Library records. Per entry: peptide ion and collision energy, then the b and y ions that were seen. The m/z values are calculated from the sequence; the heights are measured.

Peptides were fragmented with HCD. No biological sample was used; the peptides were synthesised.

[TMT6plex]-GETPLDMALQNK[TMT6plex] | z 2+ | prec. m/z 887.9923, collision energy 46
287.192 44 b1
376.276 52 y1
416.234 100 b2
490.319 23 y2
517.282 54 b3
614.335 6 b4
618.377 15 y3
727.419 7 b5
731.461 6 y4
802.498 6 y5
842.446 79 b6
933.539 4 y6
973.486 18 b7
1044.523 8 b8

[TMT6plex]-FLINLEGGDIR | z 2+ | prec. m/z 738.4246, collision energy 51
175.119 86 y1
288.203 100 y2
377.239 77 b1
490.323 47 b2
517.273 4 y5
603.407 16 b3
717.450 15 b4
830.534 1 b5

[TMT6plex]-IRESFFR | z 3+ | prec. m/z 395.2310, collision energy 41
175.119 100 y1
235.132 1 y3 2+
250.181 22 b2 2+
314.703 14 b3 2+
322.187 51 y2
343.254 44 b1
358.219 24 b4 2+
421.219 7 y6 2+
431.753 4 b5 2+
469.256 30 y3
499.355 1 b2
556.288 39 y4
685.330 20 y5
715.430 3 b4

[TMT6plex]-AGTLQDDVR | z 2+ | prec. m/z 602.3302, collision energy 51
175.119 76 y1
274.187 100 y2
301.207 13 b1
358.229 15 b2
389.214 7 y3
459.276 35 b3
572.361 8 b4
700.419 2 b5
815.446 2 b6
930.473 1 b7

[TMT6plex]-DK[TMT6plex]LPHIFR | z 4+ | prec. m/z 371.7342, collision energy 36
175.119 28 y1
286.669 7 y4 2+
322.187 31 y2
335.195 3 y5 2+
345.197 20 b1
350.555 2 b5 3+
351.731 100 b2 2+
408.273 87 b3 2+
435.271 40 y3
437.273 1 b7 3+
456.800 6 b4 2+
525.329 3 b5 2+
572.330 18 y4
669.383 10 y5
702.455 1 b2
815.539 1 b3

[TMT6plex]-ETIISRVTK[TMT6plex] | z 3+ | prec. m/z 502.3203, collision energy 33
239.165 6 y2 2+
288.700 5 y3 2+
359.213 21 b1
366.750 6 y4 2+
376.276 42 y1
410.266 5 y5 2+
460.260 25 b2
465.285 63 b6 2+
466.808 6 y6 2+
477.323 100 y2
514.819 11 b7 2+
523.350 10 y7 2+
565.343 10 b8 2+
573.345 77 b3
573.874 51 y8 2+
576.392 74 y3
686.429 36 b4
773.461 6 b5

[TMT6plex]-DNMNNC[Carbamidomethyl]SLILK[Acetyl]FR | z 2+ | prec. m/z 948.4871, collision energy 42
175.119 83 y1
322.187 20 y2
345.197 100 b1
459.240 75 b2
492.293 16 y3
590.281 24 b3
605.377 14 y4
704.323 24 b4
718.461 5 y5
818.366 13 b5
831.545 4 y6
918.577 6 y7
978.397 7 b6
1065.429 11 b7
1078.608 3 y8
1178.513 6 b8

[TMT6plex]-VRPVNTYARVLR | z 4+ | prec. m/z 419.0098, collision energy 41
175.119 100 y1
243.174 15 b2 2+
272.190 8 y4 2+
288.203 26 y2
307.708 5 y5 2+
329.239 27 b1
341.234 6 b4 2+
387.271 21 y3
389.240 10 y6 2+
398.256 32 b5 2+
429.589 13 b9 3+
439.764 15 y7 2+
448.779 23 b6 2+
496.785 23 y8 2+
530.311 13 b7 2+
546.320 10 y9 2+
565.830 10 b8 2+
594.846 21 y10 2+

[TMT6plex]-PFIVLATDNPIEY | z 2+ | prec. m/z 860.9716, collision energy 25
182.081 2 y1
311.124 9 y2
474.291 2 b2
521.261 44 y4
587.375 12 b3
635.304 3 y5
686.444 35 b4
799.528 39 b5
851.378 2 y7
870.565 56 b6
971.613 14 b7
1086.640 28 b8
1200.683 100 b9
1410.819 8 b11

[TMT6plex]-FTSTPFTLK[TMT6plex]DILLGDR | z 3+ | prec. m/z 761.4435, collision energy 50
175.119 100 y1
290.146 5 y2
347.167 17 y3
377.239 50 b1
460.251 16 y4
478.286 34 b2
565.318 38 b3
573.336 13 y5
666.366 44 b4
686.420 55 y6
798.956 5 b10 2+
801.446 10 y7
910.487 7 b6
1011.535 4 b7
1124.619 2 b8
1158.704 3 y8
1616.957 1 y12

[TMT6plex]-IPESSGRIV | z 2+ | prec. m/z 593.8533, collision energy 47
118.086 3 y1
231.170 37 y2
343.254 100 b1
387.271 4 y3
440.307 2 b2
444.293 7 y4
478.772 5 b7 2+
531.325 6 y5
569.350 15 b3
618.357 31 y6
656.382 8 b4
743.414 4 b5
747.400 8 y7
800.435 5 b6
844.452 48 y8